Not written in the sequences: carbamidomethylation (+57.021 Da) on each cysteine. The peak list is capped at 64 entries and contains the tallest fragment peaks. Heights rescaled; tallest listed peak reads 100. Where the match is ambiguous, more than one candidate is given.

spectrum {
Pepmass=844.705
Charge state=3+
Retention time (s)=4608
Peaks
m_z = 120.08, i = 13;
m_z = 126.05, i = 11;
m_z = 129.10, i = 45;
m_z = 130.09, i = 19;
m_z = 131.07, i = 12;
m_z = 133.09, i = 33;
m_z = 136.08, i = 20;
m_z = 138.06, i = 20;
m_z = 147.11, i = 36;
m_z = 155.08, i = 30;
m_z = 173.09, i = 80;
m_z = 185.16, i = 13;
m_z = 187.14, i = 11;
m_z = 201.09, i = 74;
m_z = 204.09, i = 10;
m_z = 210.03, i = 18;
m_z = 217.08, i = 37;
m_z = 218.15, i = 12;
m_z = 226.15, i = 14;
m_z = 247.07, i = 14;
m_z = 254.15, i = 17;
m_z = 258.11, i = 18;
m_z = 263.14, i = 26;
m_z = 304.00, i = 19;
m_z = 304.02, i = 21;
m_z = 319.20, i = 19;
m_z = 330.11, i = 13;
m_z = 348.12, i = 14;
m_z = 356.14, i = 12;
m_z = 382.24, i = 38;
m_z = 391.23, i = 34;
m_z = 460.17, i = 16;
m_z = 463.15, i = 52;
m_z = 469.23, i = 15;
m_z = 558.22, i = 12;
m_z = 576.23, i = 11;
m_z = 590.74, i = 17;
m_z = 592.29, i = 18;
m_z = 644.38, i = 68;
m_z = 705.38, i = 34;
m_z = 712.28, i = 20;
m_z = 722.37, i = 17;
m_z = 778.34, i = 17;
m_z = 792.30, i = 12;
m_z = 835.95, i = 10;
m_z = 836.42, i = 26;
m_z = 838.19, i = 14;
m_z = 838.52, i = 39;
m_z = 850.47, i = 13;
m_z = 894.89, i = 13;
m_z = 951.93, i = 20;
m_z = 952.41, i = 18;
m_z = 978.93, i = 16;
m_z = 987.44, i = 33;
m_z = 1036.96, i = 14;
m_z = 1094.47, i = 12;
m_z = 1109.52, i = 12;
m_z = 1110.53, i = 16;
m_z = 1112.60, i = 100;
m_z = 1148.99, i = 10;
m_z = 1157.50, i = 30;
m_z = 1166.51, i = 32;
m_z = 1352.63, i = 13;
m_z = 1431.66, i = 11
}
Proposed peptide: AEGSDVANAVLDGADCIMLSGETAK, carrying a calcium ion in place of two protons (+37.947 Da) at an undetermined site
Estimated probability: 90%
Protein match: Pyruvate kinase PKM (PKM, P14618)
Species: Homo sapiens
Observed mass: 2531.093 Da
Annotated peaks:
129.10 y1-18
130.09 y1-17
147.11 y1
173.09 a2
201.09 b2
218.15 y2
258.11 b3
319.20 y3
460.17 b5
592.29 y6
705.38 y7
836.42 y8
894.89 y17^2+
951.93 y18^2+
978.93 y19-17^2+
987.44 y19^2+
1036.96 y20^2+
1094.47 y21^2+
1109.52 y10
1110.53 y10 M+1
1157.50 y23-18^2+
1166.51 y23^2+
1352.63 y13

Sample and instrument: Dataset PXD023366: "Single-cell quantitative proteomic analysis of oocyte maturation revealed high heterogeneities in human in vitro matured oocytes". The sample was obtained from Homo sapiens. Experimental condition: material: oocyte (single cell); time: metaphase II; treatment: in vitro maturation. Digestion enzyme: trypsin. Peptides were fragmented with HCD and the spectra were recorded on Q Exactive HF.